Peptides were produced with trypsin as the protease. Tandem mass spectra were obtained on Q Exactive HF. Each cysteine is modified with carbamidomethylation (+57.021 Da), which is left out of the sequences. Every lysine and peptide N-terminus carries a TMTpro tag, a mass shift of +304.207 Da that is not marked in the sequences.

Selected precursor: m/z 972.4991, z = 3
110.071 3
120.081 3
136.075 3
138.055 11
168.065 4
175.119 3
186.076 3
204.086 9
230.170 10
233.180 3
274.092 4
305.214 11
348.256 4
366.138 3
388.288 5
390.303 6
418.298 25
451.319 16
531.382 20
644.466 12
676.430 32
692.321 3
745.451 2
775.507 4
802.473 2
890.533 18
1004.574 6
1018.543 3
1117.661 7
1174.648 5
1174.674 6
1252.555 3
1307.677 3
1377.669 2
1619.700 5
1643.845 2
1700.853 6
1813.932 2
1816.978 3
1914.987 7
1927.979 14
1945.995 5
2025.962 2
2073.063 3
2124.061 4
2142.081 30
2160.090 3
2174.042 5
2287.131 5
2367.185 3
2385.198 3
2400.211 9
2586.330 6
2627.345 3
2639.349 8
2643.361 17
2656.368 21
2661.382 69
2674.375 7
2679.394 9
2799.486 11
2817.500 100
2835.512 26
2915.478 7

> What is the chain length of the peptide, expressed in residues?
20 residues.

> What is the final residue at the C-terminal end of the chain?
Lysine [K].

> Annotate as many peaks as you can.
305.214: intact tag
390.303: a1
418.298: b1
451.319: y1
531.382: b2
644.466: b3
676.430: y3
745.451: y4-H3PO4
775.507: b4
802.473: y5-H3PO4
890.533: b5
1004.574: b6
1018.543: y7-H3PO4
1117.661: b7
1174.648: y8-H3PO4
1174.674: b8
1700.853: y13-H3PO4
1813.932: y14-H3PO4
1914.987: b14
1927.979: y15-H3PO4
2025.962: y15
2073.063: b16
2142.081: b17-H3PO4
2174.042: y17-H3PO4
2287.131: y18-H3PO4
2367.185: b19-H3PO4
2400.211: y19-H3PO4
2915.478: parent

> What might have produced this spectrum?
LIIMDNLGPEQDRDTGS(ph)PQK
Reliability: 0.98

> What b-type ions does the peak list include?
b1, b2, b3, b4, b5, b6, b7, b8, b14 and b16.

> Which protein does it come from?
Signal-induced proliferation-associated 1 like 3 (Sipa1l3, A0ABK0L724), residues 1465 to 1484.

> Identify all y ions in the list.
y1, y3 and y15.

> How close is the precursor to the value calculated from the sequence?
The m/z calculates to 972.4992, so the error is -0.1 ppm.